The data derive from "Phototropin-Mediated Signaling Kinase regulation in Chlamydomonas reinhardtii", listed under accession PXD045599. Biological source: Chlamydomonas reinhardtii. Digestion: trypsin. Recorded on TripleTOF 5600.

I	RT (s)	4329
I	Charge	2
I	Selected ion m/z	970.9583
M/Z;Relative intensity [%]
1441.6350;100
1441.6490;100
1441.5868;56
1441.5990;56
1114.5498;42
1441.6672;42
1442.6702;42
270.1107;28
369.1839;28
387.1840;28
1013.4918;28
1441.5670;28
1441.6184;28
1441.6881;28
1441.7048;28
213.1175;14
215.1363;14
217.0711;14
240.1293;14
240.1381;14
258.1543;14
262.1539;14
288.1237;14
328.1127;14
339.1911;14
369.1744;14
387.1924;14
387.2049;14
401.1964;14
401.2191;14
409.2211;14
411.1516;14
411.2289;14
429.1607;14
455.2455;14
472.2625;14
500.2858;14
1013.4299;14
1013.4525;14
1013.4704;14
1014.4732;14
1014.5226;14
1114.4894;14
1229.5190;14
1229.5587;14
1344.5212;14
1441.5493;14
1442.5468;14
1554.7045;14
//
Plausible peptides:
1) VASEIPDDTPSSFADFSR (good, 90%)
Monoisotopic mass: 1939.8800 Da
Share of listed intensity explained: 15%
Source protein: 38 kDa ribosome-associated protein (Rap38, Q6Y682)
Position in protein: 95-112
Species: Chlamydomonas reinhardtii
Residues whose order the peaks leave open: V1-E4, P6-D7, D8-T9, P10-D15, S17-R18
Ions assigned:
240.1381: b_3-H2O
262.1539: y_2
369.1744: b_4-H2O
387.1840: b_4
409.2211: y_3
1013.4704: y_9
1014.4732: y_9+i
1229.5587: y_11
1441.6184: y_13
1554.7045: y_14